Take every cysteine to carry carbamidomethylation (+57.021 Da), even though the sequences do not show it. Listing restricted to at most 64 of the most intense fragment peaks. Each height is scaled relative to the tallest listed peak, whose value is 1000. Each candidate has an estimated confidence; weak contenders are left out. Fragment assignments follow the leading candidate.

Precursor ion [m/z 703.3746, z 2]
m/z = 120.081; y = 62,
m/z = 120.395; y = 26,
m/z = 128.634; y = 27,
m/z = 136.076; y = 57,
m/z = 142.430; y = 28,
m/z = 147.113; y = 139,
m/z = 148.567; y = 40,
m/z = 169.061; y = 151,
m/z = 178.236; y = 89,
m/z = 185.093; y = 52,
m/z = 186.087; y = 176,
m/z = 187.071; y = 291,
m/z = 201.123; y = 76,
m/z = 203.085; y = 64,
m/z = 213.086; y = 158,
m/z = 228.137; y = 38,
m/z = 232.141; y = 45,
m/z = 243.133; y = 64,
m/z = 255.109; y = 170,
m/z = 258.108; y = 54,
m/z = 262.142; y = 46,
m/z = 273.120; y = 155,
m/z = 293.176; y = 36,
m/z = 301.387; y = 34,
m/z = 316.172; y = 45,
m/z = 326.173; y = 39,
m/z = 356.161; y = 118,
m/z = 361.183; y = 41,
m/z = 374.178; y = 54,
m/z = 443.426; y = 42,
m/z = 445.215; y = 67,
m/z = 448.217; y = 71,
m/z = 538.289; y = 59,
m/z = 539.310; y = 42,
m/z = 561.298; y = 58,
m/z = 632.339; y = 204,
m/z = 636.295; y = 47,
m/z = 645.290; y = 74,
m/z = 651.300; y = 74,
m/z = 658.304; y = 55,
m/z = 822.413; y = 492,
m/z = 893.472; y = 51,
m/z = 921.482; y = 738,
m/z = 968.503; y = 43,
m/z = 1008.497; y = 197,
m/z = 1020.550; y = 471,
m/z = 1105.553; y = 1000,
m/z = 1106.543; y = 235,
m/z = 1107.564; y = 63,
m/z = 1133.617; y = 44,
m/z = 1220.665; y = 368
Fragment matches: 232.14 = y2+ +GR, 361.18 = y3+ +E, 448.22 = y4+ +S, 561.30 = y5+ +I, 632.34 = y6+ +A, 822.41 = y7+ +W[Trp->Kynurenin], 921.48 = y8+ +V, 1020.55 = y9+ +V, 1220.67 = y11+ +SL, 186.09 = b2+ +GQ, 273.12 = b3+ +S, 169.06 = b2-NH3+, 255.11 = b3-H2O+, 187.07 = EG internal, 201.12 = SL internal
Candidates:
1. GQSLVVW[Trp->Kynurenin]AISEGR [fairly high]
Precursor mass error: -1.1 ppm; Cleavages seen: 10 of 12; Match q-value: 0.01; Protein: glutamate synthase (NADH) (LOC113502498, A0A7E5WIC2); Position in protein: 2011-2023; Protein's organism: Trichoplusia ni; Precursor neutral mass: 1404.735 Da

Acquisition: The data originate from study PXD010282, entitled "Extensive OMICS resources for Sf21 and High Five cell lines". Species listed for the study: Spodoptera frugiperda and Trichoplusia ni. For digestion, trypsin was used. Where isotope peaks gave a fragment's charge, it was converted to its singly charged m/z.